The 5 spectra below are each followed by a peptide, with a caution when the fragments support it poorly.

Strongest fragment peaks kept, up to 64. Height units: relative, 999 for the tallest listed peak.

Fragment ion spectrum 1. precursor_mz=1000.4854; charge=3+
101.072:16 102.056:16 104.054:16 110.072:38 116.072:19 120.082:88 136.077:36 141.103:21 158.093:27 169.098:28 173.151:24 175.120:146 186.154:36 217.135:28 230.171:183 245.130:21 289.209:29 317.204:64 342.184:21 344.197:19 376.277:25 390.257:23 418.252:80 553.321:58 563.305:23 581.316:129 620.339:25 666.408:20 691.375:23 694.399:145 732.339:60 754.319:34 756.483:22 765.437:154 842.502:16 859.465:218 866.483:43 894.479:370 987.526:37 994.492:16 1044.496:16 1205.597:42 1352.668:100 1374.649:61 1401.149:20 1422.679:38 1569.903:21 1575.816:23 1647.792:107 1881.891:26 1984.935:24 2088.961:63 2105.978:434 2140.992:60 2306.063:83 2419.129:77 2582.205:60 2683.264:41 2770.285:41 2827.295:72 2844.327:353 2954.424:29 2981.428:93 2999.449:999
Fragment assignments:
102.056 → immonium E
104.054 → immonium M
110.072 → immonium H
136.077 → immonium Y
158.093 → y1-17
175.120 → y1
230.171 → intact tag
859.465 → b5
994.492 → prec-18^3
1205.597 → y19^2
2140.992 → b16
2999.449 → prec
Top candidate: [TMT6plex]-AEC[Carbamidomethyl]LRHYEM[Oxidation]SHDVPGLHRYEVR, 45% or something else, 55%

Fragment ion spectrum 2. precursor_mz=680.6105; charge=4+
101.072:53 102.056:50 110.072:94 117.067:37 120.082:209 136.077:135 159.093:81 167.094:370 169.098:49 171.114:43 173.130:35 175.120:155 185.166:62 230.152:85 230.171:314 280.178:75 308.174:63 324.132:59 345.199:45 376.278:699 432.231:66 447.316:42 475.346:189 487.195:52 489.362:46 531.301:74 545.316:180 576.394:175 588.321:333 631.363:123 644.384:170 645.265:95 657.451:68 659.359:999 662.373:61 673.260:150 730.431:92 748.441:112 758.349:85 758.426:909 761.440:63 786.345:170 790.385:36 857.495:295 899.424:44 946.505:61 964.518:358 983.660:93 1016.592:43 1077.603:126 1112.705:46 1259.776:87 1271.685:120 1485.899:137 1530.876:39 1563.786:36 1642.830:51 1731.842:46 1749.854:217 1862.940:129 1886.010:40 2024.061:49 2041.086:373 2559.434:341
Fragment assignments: no ion series assigned
Top candidate: unassigned

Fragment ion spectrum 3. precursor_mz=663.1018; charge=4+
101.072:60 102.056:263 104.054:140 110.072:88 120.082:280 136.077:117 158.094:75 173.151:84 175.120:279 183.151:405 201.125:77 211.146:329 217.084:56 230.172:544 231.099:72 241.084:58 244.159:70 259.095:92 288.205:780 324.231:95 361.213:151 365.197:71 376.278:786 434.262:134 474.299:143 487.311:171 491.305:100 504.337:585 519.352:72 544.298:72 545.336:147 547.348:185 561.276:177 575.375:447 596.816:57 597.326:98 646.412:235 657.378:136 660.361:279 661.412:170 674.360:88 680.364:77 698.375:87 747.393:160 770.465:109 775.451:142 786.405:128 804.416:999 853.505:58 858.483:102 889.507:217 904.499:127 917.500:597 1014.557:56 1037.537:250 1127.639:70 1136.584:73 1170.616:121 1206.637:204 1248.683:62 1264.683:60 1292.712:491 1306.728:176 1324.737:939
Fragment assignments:
101.072 → immonium Q
102.056 → immonium E
104.054 → immonium M
183.151 → int(LP-28)
201.125 → int(IS)
211.146 → int(LP)
217.084 → int(DT)
230.172 → intact tag
231.099 → int(EE-28)
241.084 → int(EE-18)
244.159 → y2-17^2
259.095 → int(EE)
324.231 → int(LPI)
361.213 → b1
376.278 → y1
474.299 → b2
487.311 → y2-17
504.337 → y2
545.336 → b3
575.375 → y3
597.326 → int(PIISAD)
646.412 → y4
660.361 → b4
747.393 → b5
775.451 → y5
786.405 → b6-18
804.416 → b6
889.507 → a7
904.499 → y6
917.500 → b7
1014.557 → b8
1127.639 → b9
1136.584 → y8
Top candidate: [TMT6plex]-MLADSGLPIISADTMEEAAQK[TMT6plex], 99%
Calculated mass: 2648.3807 Da; Explained intensity: 58%; Order taken from the database: I10-D13, T14-M15

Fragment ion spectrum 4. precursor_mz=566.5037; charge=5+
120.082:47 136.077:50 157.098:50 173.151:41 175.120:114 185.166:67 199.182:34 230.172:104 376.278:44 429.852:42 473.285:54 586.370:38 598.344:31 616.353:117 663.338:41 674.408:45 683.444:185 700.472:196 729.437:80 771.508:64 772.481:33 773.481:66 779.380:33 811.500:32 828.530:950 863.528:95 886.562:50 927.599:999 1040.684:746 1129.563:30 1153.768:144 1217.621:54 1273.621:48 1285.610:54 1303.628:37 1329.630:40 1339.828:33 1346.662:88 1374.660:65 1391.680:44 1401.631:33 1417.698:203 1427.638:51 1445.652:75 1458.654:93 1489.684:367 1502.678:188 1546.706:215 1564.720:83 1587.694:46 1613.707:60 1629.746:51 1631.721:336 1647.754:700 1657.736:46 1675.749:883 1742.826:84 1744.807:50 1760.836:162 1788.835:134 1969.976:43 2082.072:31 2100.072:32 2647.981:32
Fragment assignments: no ion series assigned
Top candidate: no confident match

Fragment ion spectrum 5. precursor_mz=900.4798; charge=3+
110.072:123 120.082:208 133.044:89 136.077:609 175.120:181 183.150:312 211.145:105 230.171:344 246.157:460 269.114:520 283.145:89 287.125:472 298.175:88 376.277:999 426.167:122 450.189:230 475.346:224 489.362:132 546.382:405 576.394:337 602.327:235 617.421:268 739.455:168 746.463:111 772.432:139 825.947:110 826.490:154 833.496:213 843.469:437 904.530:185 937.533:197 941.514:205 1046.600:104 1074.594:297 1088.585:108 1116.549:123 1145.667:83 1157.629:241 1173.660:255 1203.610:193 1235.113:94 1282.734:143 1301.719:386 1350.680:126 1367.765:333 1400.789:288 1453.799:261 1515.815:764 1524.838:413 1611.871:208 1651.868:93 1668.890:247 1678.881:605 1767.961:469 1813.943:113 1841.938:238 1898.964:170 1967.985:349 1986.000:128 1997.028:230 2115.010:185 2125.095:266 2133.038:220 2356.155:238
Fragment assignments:
110.072 → immonium H
120.082 → immonium F
230.171 → intact tag
376.277 → y1
489.362 → y2
576.394 → y3
843.469 → y13^2
1088.585 → y8
1301.719 → y10
1400.789 → y11
1611.871 → b13
1668.890 → y13-17
1841.938 → b15
Top candidate: [TMT6plex]-SEVAHGGFVWVNVDDNAPSLK[TMT6plex], 25% or something else, 75%

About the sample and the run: Organism: Cupriavidus necator H16. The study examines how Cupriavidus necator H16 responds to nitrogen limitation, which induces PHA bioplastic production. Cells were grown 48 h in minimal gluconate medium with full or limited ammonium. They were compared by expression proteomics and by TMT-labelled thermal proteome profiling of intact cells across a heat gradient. Cleaved with trypsin. Acquired on Q Exactive. Processing: isotope clusters collapsed and converted to charge 1; other peaks left as measured.